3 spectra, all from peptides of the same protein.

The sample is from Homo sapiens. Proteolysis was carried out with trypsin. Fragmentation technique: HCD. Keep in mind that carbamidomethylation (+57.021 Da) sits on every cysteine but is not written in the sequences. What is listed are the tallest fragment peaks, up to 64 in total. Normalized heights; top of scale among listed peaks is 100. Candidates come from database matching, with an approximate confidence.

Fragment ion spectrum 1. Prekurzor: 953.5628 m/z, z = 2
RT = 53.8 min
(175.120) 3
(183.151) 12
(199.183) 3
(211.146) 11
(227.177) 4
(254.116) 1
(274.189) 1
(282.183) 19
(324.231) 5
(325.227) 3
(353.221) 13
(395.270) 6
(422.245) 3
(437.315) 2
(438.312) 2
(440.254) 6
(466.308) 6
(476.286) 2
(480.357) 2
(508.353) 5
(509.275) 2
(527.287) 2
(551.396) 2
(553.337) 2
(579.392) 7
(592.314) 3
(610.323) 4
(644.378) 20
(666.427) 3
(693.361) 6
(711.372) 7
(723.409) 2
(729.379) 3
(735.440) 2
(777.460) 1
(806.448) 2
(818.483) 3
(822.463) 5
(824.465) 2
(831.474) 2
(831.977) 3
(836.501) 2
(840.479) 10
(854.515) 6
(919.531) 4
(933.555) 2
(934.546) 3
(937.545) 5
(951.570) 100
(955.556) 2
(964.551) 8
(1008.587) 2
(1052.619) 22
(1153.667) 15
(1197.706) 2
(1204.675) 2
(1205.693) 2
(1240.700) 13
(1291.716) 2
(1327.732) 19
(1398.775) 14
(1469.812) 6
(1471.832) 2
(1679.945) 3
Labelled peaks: {"y1": 175.12, "y2": 274.19, "y6": 644.38, "y9": 951.57, "y9(2+)": 476.29, "y11": 1153.67, "y12": 1240.70, "y13": 1327.73, "y14": 1398.78, "y15": 1469.81, "y17": 1679.95, "y17(2+)": 840.48, "b2": 227.18, "b3": 324.23, "b4": 437.32, "b5": 508.35, "b6": 579.39, "b7": 666.43, "b10": 955.56, "y9-H2O": 933.56, "y9-NH3": 934.55, "y17-H2O(2+)": 831.47, "b8-H2O": 735.44, "b9-H2O": 836.50, "b10-H2O": 937.55, "a2": 199.18, "a5": 480.36, "a6": 551.40, "LP-CO internal": 183.15, "LP internal": 211.15, "PLA internal": 282.18, "PLAA internal": 353.22, "LPLA internal": 395.27, "PLAAS internal": 440.25, "PLAASS internal": 527.29, "y17-H2O(2+) isotope": 831.98}
Peptide call: LLPLAASSTTPPLPSSVVR (99%)

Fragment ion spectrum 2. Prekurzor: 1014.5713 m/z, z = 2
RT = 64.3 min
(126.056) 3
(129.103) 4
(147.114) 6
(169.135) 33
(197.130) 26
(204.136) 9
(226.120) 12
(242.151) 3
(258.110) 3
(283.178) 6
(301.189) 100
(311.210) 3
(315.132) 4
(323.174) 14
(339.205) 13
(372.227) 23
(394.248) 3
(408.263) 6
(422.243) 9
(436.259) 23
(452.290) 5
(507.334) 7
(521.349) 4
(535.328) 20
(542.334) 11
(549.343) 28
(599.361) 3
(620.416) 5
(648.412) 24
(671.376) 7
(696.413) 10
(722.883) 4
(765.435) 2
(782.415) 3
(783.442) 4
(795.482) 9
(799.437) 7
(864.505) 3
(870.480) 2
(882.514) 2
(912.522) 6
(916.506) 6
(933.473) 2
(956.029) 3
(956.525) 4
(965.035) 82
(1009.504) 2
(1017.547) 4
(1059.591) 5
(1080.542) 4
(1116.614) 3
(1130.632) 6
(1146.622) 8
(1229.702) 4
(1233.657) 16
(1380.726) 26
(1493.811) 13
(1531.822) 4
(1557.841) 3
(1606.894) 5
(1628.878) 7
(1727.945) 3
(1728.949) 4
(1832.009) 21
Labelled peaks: {"y1": 147.11, "y2": 204.14, "y3": 301.19, "y4": 372.23, "y6": 542.33, "y7": 671.38, "y8": 799.44, "y9": 912.52, "y10": 1059.59, "y11": 1146.62, "y12": 1233.66, "y13": 1380.73, "y14": 1493.81, "y15": 1606.89, "y17": 1832.01, "y17(2+)": 916.51, "y18(2+)": 965.04, "b2": 197.13, "b4": 422.24, "b5": 535.33, "b6": 648.41, "b7": 795.48, "b8": 882.51, "b10": 1116.61, "b11": 1229.70, "b16": 1727.95, "y1-H2O": 129.10, "y3-H2O": 283.18, "y8-NH3": 782.42, "y18-H2O(2+)": 956.03, "y18-NH3(2+)": 956.53, "b8-H2O": 864.51, "a2": 169.14, "a4": 394.25, "a5": 507.33, "a6": 620.42, "PQ internal": 226.12, "QL internal": 242.15, "QE internal": 258.11, "QEG internal": 315.13, "PPQ internal": 323.17, "PQL internal": 339.21, "PPQL internal": 436.26, "PQLI internal": 452.29, "PPQLI internal": 549.34, "PQLIF internal": 599.36, "PPQLIF internal": 696.41, "b16 isotope": 1728.95}
Peptide call: VPPQLIFSSFIQEGLAPGK (99%)

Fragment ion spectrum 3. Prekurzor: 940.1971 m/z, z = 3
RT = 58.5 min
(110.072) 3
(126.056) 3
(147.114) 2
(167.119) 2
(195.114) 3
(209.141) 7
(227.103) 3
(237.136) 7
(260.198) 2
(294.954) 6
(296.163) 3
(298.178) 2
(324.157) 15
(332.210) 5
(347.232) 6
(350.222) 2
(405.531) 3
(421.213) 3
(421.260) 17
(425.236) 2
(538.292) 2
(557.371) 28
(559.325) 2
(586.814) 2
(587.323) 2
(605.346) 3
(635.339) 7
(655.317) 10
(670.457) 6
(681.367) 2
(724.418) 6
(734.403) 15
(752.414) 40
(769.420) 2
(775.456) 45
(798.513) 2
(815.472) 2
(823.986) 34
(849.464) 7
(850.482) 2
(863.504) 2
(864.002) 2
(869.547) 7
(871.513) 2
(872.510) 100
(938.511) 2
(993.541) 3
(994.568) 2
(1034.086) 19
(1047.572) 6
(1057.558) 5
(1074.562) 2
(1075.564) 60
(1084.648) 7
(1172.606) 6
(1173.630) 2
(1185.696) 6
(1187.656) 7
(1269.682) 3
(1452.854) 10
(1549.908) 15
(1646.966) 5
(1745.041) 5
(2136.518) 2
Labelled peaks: {"y1": 147.11, "y2": 260.20, "y3": 347.23, "y5": 557.37, "y6": 670.46, "y7": 798.51, "y8": 869.55, "y10": 1084.65, "y11": 1185.70, "y14": 1452.85, "y15": 1549.91, "y15(2+)": 775.46, "y16": 1646.97, "y16(2+)": 823.99, "y17(2+)": 872.51, "y20(2+)": 1034.09, "b2": 237.14, "b3": 350.22, "b4": 421.26, "b6": 605.35, "b7": 752.41, "b8": 849.46, "b8(2+)": 425.24, "b10": 1075.56, "b10(2+)": 538.29, "b11": 1172.61, "b11(2+)": 586.81, "b12": 1269.68, "b12(2+)": 635.34, "y16-NH3(2+)": 815.47, "y17-H2O(2+)": 863.50, "y17-NH3(2+)": 864.00, "b3-H2O": 332.21, "b7-H2O": 734.40, "b10-H2O": 1057.56, "a2": 209.14, "a7": 724.42, "a10": 1047.57, "PP-CO internal": 167.12, "PP internal": 195.11, "PE internal": 227.10, "PLS internal": 298.18, "PPE internal": 324.16, "PPEP internal": 421.21, "PPPPGL internal": 559.33, "PSFPPE internal": 655.32, "imm(H)": 110.07}
Peptide call: HVLAPSFPPEPPPPGLTSQAQLPLSLK (99%)

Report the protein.
Tigger transposable element-derived protein 3 (TIGD3, Q6B0B8).

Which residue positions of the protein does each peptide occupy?
HVLAPSFPPEPPPPGLTSQAQLPLSLK (139-165), LLPLAASSTTPPLPSSVVR (284-302), VPPQLIFSSFIQEGLAPGK (351-369).

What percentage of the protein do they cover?
14% (65 of 471 residues).